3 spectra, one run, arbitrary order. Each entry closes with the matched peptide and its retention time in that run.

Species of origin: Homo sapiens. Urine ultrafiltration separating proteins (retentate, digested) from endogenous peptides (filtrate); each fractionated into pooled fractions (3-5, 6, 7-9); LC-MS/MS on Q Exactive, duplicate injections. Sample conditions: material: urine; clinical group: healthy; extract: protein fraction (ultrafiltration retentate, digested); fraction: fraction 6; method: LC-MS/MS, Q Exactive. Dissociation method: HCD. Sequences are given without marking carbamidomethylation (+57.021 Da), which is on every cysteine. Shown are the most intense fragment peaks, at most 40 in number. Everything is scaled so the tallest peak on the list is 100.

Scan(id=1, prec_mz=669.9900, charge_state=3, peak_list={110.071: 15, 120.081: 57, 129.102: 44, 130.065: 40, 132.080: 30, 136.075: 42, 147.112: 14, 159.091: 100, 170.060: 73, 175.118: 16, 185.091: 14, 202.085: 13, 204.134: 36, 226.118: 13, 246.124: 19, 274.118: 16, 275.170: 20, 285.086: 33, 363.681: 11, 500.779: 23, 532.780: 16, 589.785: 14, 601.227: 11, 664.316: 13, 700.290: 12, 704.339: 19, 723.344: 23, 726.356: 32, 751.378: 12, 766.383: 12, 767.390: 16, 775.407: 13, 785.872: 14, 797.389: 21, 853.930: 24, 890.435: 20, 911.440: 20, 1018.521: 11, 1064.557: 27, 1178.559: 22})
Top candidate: WDSTQVICKDWSNLAGK - almost certain
Peaks accounted for: {"129.10": "y1-H2O", "147.11": "y1", "159.09": "immonium W", "204.13": "y2", "274.12": "a2", "275.17": "y3", "589.79": "y10++", "601.23": "b5-NH3", "664.32": "prec-NH3+++", "700.29": "b6-NH3", "751.38": "y13-NH3++", "775.41": "y7", "853.93": "y15++", "890.44": "y8", "911.44": "y16++", "1018.52": "y9", "1178.56": "y10"}
Recorded at 36.7 min

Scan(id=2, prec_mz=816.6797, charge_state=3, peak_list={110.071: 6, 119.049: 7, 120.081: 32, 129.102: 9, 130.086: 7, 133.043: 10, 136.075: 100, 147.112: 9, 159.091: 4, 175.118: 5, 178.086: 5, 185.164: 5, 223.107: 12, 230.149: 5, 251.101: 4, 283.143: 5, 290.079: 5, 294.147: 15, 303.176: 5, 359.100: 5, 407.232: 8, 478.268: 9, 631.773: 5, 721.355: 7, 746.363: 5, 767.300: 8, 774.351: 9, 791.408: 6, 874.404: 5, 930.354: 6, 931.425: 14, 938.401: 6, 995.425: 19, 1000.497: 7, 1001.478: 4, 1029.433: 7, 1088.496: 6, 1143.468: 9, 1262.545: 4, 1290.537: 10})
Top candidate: YSSEYHYVGGFYGGCNEALM[+15.9949]K - almost certain
Peaks accounted for: {"110.07": "immonium H", "120.08": "immonium F", "129.10": "y1-H2O", "130.09": "y1-NH3", "133.04": "immonium C(cam)", "136.08": "immonium Y", "147.11": "y1", "223.11": "a2", "230.15": "y2-CH4SO", "251.10": "b2", "294.15": "y2", "407.23": "y3", "478.27": "y4", "721.36": "y6", "767.30": "b6", "874.40": "y8-CH4SO", "930.35": "b7", "931.43": "y9-CH4SO", "938.40": "y8", "995.43": "y9", "1029.43": "b8", "1143.47": "b10", "1262.55": "a11", "1290.54": "b11"}
Recorded at 30.0 min

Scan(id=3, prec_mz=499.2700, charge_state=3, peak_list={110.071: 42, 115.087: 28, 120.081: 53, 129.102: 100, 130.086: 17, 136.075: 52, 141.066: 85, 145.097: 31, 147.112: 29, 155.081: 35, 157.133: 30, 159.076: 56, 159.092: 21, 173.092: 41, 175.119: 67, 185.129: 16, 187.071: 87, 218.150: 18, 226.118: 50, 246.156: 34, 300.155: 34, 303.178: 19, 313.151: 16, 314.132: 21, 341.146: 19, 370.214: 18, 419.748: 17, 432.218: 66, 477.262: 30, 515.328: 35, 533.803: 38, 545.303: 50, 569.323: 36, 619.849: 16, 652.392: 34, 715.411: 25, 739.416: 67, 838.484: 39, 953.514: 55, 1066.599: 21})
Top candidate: ADATALDVSHNLLR - highly likely
Peaks accounted for: {"110.07": "immonium H", "145.10": "AT-CO internal", "155.08": "AT-H2O internal", "157.13": "AL-CO internal", "159.08": "a2", "173.09": "AT internal", "175.12": "y1", "185.13": "AL internal", "187.07": "b2", "300.16": "ALD internal", "341.15": "b4-H2O", "370.21": "y6++", "419.75": "y7++", "477.26": "y8++", "515.33": "y4", "533.80": "y9++", "569.32": "y10++", "619.85": "y11++", "652.39": "y5", "739.42": "y6", "838.48": "y7", "953.51": "y8", "1066.60": "y9"}
Recorded at 31.5 min